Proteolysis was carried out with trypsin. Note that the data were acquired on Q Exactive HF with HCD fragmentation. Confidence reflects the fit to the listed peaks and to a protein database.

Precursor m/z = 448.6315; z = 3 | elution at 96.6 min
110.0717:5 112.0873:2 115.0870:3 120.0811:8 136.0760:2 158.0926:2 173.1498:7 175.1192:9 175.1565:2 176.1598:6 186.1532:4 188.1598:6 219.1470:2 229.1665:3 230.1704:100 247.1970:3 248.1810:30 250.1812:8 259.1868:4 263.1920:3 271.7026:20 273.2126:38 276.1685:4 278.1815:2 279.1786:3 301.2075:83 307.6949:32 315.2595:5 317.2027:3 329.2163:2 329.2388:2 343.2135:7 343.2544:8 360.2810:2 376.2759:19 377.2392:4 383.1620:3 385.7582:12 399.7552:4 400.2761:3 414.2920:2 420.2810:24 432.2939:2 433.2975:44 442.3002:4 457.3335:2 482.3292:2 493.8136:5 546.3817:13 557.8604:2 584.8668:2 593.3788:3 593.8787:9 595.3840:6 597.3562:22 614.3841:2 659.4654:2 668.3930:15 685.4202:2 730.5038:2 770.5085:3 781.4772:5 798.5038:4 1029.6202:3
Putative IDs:
1. [+229.1629]-IRDALLGK[+229.1629] | 0.99
PTMs: a TMT 6/10/11-plex tag on the N-terminus and a TMT 6/10/11-plex tag on K8
Chemical formula: C55[13C]8H112N14[15N]2O15
Calculated monoisotopic mass: 1342.8702 Da
Precursor error: +1.8 ppm
Share of listed intensity explained: 47%
Bonds covered: 7 of 7
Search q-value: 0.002
Specificity: one end was not made by the enzyme
Residues the ladder does not order: none
Peaks accounted for:
m/z 230.1704: cleaved tag
m/z 433.2975: y2
m/z 307.6949: b3^2
m/z 597.3562: b3-17
m/z 376.2759: y1
m/z 668.3930: b4-17
m/z 546.3817: y3
m/z 250.1812: b2^2
m/z 343.2544: b1
m/z 343.2135: b4^2
m/z 781.4772: b5-17
m/z 315.2595: a1
m/z 399.7552: b5^2
m/z 798.5038: b5
m/z 770.5085: a5
m/z 112.0873: imm. R-17
m/z 659.4654: y4
m/z 482.3292: b2-17
m/z 730.5038: y5
m/z 614.3841: b3
m/z 685.4202: b4